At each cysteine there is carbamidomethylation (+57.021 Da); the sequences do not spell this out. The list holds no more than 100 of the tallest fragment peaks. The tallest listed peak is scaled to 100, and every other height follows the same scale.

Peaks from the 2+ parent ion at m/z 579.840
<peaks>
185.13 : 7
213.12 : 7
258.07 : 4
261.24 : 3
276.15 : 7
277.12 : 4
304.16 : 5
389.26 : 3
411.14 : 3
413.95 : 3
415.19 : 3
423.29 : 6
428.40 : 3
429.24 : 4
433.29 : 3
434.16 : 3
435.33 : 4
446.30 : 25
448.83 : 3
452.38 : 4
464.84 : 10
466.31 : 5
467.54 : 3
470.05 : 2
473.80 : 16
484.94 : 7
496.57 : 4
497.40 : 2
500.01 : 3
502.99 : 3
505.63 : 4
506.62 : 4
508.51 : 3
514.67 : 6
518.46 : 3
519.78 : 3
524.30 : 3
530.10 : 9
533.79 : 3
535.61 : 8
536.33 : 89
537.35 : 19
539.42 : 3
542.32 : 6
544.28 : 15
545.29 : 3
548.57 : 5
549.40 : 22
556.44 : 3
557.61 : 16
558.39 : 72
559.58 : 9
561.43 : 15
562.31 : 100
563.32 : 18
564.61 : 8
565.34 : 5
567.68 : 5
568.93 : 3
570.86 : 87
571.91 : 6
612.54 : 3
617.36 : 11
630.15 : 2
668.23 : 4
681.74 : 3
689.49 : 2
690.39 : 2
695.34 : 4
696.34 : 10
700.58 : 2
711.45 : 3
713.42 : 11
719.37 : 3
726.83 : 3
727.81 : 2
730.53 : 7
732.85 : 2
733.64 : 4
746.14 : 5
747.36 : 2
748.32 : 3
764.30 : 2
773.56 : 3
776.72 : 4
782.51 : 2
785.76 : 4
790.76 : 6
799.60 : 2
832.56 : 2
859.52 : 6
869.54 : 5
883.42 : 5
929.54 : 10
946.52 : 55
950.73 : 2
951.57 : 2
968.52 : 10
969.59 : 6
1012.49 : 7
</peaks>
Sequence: VLSELK[Carbamyl]GIEK, 90%
Modifications: carbamylation on K6 | Chemical formula: C51H91N13O17 | Calculated monoisotopic mass: 1157.6656 Da | Intensity explained: 31% | Bond coverage: 8 of 9 | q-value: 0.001 | From protein: dITP/XTP pyrophosphatase (ysnA, P94558) | Neutral mass: 1157.665 Da | Order not shown by the fragments: V1-L2
Peak identities: 185.13 -> a2; 213.12 -> b2; 276.15 -> y2; 389.26 -> y3; 411.14 -> b4-H2O; 446.30 -> y4; 464.84 -> y8-H2O²⁺; 473.80 -> y8²⁺; 524.30 -> b5-H2O; 542.32 -> b5; 570.86 -> p-H2O²⁺; 617.36 -> y5; 696.34 -> b6-NH3; 713.42 -> b6; 730.53 -> y6; 859.52 -> y7; 929.54 -> y8-NH3; 946.52 -> y8; 1012.49 -> b9

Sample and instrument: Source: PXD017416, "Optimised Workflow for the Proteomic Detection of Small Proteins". Organism of origin: Bacillus subtilis subsp. subtilis str. 168. Conditions of this sample: strain: 168 trp+; material: cells; extract: Lys-C digest; method: LTQ Orbitrap Elite, CID. Fragmentation used: CID. Fragments were measured at unit resolution, so match them within 0.5 m/z.